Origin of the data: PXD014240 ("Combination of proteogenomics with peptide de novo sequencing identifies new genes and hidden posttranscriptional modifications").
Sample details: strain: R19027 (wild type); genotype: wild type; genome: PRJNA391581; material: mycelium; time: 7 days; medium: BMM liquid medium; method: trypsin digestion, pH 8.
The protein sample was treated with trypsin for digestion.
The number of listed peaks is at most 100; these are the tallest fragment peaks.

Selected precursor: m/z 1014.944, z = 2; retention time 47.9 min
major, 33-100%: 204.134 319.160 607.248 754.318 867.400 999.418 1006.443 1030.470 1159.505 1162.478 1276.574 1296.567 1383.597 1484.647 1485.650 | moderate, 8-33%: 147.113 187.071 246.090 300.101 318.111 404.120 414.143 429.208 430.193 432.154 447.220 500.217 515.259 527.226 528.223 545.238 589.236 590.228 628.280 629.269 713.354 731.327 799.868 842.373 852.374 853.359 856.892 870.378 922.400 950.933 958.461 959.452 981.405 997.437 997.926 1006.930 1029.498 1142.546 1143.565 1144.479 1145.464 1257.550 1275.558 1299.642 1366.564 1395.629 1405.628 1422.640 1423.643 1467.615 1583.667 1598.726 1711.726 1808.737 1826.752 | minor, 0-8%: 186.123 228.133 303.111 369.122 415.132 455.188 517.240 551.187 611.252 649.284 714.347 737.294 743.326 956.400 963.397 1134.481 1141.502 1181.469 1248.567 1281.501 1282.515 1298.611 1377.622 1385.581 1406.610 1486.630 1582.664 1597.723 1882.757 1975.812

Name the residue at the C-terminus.
Lysine (K).

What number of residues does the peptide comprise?
The peptide is 17 residues long.

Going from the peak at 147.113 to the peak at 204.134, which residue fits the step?
A residue mass of 57.021, that of glycine (G), matches the observed gap of 57.021.

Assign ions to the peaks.
147.113 = y1 +K, 204.134 = y2 +G, 319.160 = y3 +D, 447.220 = y4 +Q, 607.248 = y5 +C[Carbamidomethyl], 754.318 = y6 +F, 867.400 = y7 +L, 1030.470 = y8 +Y, 1159.505 = y9 +E, 1296.567 = y10 +H, 1383.597 = y11 +S, 1484.647 = y12 +T, 1597.723 = y13 +L, 187.071 = b2 +EG, 318.111 = b3 +M, 432.154 = b4 +N, 545.238 = b5 +L, 870.378 = b8 +TSH, 999.418 = b9 +E, 500.217 = b9²⁺, 1162.478 = b10 +Y, 1275.558 = b11 +L, 1422.640 = b12 +F, 1582.664 = b13 +C[Carbamidomethyl], 1882.757 = b16 +QDG, 186.123 = y2-H2O, 429.208 = y4-H2O, 430.193 = y4-NH3, 589.236 = y5-H2O, 590.228 = y5-NH3, 737.294 = y6-NH3, 1141.502 = y9-H2O, 1366.564 = y11-NH3, 1467.615 = y12-NH3, 300.101 = b3-H2O, 414.143 = b4-H2O, 527.226 = b5-H2O, 628.280 = b6-H2O, 981.405 = b9-H2O, 1144.479 = b10-H2O, 1145.464 = b10-NH3, 1257.550 = b11-H2O, 1808.737 = b15-NH3, 517.240 = a5, 1134.481 = a10, 228.133 = int(NL), 246.090 = int(MN), 303.111 = int(GMN), 404.120 = int(C[Carbamidomethyl]QD), 455.188 = int(TSHE), 551.187 = int(FC[Carbamidomethyl]QD), 1423.643 = b12 13C, 1485.650 = y12 13C, 1583.667 = b13 13C

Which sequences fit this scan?
EGMNLTSHEYLFC[Carbamidomethyl]QDGK, 0.99

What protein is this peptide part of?
Uncharacterized protein (SMACR_01474, A0A8S8ZUC3), residues 521 to 537.

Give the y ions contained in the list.
y1, y2, y3, y4, y5, y6, y7, y8, y9, y10, y11, y12 and y13.

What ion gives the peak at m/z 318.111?
At m/z 318.111: b3, corresponding to the first 3 residues (EGM), charge 1+.